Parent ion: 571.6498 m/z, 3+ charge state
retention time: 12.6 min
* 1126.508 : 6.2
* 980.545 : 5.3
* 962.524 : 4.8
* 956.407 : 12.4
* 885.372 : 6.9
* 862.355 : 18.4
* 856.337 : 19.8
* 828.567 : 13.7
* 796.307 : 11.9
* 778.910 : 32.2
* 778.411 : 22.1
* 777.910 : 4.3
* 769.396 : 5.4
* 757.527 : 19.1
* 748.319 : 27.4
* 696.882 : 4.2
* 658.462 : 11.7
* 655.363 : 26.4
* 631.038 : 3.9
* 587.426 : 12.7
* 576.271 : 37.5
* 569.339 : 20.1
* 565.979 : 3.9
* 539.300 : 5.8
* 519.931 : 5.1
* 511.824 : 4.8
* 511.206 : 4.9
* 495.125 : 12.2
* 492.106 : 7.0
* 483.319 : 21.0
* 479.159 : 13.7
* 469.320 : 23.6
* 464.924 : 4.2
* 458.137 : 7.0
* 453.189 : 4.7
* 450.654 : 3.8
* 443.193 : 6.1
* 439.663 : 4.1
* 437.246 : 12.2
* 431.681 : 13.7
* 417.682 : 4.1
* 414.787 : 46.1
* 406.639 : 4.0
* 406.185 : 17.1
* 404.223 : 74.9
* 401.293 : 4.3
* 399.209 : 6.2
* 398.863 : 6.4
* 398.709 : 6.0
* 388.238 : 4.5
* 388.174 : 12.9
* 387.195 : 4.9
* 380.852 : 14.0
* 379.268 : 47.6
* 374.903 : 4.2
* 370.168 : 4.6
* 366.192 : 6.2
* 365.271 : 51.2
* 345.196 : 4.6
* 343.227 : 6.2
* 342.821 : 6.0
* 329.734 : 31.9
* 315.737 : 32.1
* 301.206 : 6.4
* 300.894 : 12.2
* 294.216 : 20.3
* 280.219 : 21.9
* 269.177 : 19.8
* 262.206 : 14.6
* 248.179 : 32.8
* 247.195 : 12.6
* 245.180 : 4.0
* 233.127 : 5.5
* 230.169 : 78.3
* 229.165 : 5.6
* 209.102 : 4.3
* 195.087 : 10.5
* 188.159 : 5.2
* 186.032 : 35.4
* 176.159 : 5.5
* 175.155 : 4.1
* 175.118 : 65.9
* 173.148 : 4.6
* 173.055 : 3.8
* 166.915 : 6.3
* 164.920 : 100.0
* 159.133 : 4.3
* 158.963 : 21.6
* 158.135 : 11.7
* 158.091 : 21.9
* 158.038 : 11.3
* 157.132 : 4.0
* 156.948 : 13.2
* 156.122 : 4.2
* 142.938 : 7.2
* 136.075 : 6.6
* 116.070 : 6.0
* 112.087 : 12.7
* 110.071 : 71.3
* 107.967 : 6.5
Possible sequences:
1. [+229.1629]-K[+229.1629]AVAHGDGDTQR | near certain
Mods: a TMT 6/10/11-plex tag on the N-terminus and a TMT 6/10/11-plex tag on K1; Precursor error: -5.6 ppm; Explained intensity: 45%; Bonds covered: 9 of 11; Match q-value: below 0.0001; Species: Mus musculus; Neutral mass: 1711.928 Da; Residues whose order the peaks leave open: G8-D9, T10-Q11
Peak assignments: 175.118 y1 +R; 404.223 y3 +TQ; 576.271 y5 +GD; 748.319 y7 +GD; 885.372 y8 +H; 443.193 y8++; 956.407 y9 +A; 1126.508 y11 +AV; 587.426 b1 +[+229.1629]-K[+229.1629]; 294.216 b1++; 658.462 b2 +A; 329.734 b2++; 757.527 b3 +V; 379.268 b3++; 828.567 b4 +A; 414.787 b4++; 483.319 b5++ +H; 511.824 b6++ +G; 569.339 b7++ +D; 655.363 b9++ +GD; 158.091 y1-NH3; 387.195 y3-NH3; 696.882 b10-H2O++; 565.979 p-NH3+++; 110.071 Imm-H; 112.087 Imm-R-NH3; 230.169 whole tag

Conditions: Sample source (organism): Mus musculus. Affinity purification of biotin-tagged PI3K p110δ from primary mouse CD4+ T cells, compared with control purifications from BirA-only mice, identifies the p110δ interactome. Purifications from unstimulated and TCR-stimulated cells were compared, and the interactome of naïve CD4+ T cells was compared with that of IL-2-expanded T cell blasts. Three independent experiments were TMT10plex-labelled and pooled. The sample: material: CD4+ T cell blasts; extract: streptavidin affinity purification; mixed: p110δ-AviTag vs control pull-down, unstimulated vs TCR-stimulated. Digestion was done with trypsin. The mass spectrometer used was Q Exactive Plus, with HCD as the fragmentation method.